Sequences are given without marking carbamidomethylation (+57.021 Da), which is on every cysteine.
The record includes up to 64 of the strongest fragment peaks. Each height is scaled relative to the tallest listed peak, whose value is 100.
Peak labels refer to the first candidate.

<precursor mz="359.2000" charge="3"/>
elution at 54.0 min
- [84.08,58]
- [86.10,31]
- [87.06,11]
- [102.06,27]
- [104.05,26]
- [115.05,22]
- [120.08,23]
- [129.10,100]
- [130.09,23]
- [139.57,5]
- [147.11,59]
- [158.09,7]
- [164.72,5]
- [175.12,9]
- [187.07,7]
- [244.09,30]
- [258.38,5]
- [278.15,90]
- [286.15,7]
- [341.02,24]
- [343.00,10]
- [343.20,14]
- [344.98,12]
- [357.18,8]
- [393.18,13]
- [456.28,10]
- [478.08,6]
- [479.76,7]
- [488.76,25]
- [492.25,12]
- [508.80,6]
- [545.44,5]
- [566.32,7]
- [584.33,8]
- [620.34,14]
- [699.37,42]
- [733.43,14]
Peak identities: 147.11 = y1; 278.15 = y2; 393.18 = y3; 492.25 = y4; 620.34 = y5; 733.43 = y6; 488.76 = y9(2+); 130.09 = y1-NH3; 479.76 = y9-H2O(2+); 129.10 = a2; 87.06 = internal-GG-CO; 115.05 = internal-GG; 187.07 = internal-GE; 244.09 = internal-GGE; 343.20 = internal-KVD; 357.18 = internal-GGEL; 456.28 = internal-LKVD; 84.08 = immonium K-NH3; 86.10 = immonium L/I; 102.06 = immonium E; 104.05 = immonium M
Match: VGGELKVDMK
Confidence: almost certain, 99%
PTMs: none; Monoisotopic mass: 1074.5743 Da; Error: +3.6 ppm; Matched intensity: 77%; Bonds covered: 7 of 9; Observed mass: 1074.578 Da

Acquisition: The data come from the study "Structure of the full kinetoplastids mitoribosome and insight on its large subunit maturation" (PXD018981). The study's record names Leishmania tarentolae and Trypanosoma cruzi cruzi. Protease for the digest: trypsin. Acquired on Q Exactive.